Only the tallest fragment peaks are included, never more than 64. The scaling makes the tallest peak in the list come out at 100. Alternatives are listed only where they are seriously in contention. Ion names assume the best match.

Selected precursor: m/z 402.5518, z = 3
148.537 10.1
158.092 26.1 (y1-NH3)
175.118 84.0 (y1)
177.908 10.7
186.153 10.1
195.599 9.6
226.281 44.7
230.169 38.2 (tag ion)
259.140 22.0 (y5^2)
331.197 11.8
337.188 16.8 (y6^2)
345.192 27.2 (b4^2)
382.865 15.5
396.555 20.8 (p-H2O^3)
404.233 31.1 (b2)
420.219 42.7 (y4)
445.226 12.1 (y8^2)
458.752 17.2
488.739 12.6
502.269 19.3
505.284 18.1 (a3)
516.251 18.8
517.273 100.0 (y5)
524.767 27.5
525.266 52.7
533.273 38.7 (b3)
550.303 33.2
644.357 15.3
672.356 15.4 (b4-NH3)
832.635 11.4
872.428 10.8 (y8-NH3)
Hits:
1) [+229.1629]-SSERPGTSR [99%]
Monoisotopic mass: 1204.6363 Da
Share of listed intensity explained: 61%
Backbone bonds with an ion: 6 of 8
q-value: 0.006
Protein match: Activating molecule in BECN1-regulated autophagy protein 1 (AMBRA1, Q9C0C7)
Position in protein: 1065-1073
Species: Homo sapiens
Precursor neutral mass: 1204.634 Da
Residues whose order the peaks leave open: G6-S8

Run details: Organism: Homo sapiens. Sample details: strain: SaOS-2; material: osteosarcoma cells; tmt mix: MST4 overexpression and empty vector control, three replicates each. Proteins were cut into peptides with trypsin. Tandem mass spectra were obtained on Orbitrap Fusion by means of HCD fragmentation.